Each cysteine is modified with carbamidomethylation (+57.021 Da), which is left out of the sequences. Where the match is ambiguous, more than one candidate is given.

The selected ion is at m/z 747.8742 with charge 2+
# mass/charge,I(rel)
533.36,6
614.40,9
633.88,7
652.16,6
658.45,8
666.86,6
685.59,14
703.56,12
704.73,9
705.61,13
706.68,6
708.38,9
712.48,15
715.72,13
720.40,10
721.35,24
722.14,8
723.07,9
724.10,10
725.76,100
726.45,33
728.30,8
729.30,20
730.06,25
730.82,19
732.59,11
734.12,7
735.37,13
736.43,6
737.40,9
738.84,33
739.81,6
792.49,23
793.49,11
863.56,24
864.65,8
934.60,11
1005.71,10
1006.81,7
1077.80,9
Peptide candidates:
#1 FLGTAAAASATM[+15.9949]NPR [almost certain]
Modified residues: oxidation on M12 | Elemental formula: C63H103N19O21S | Error: +2.8 ppm | Share of listed intensity explained: 32% | Bonds covered: 6 of 14 | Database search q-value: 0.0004 | Stretches of unproven order: F1-A5, A10-T11, M12-R15
Annotation: 533.36: y4; 614.40: b7-H2O; 685.59: b8-H2O; 703.56: b8; 705.61: y6; 706.68: y6 13C; 738.84: parent-H2O²⁺; 792.49: y7; 793.49: y7 13C; 863.56: y8; 864.65: y8 13C; 934.60: y9; 1005.71: y10; 1006.81: y10 13C

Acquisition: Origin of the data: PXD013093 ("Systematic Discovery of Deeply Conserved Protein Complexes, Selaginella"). The sample is from Selaginella moellendorffii. Conditions of this sample: run type: fraction series; material: green tissue; extract: native protein extract, size exclusion chromatography; fraction: SEC fraction 30. The peptides come from proteins digested with trypsin. The peptides were measured on Orbitrap Fusion Lumos. Fragments were measured at unit resolution, so match them within 0.5 m/z.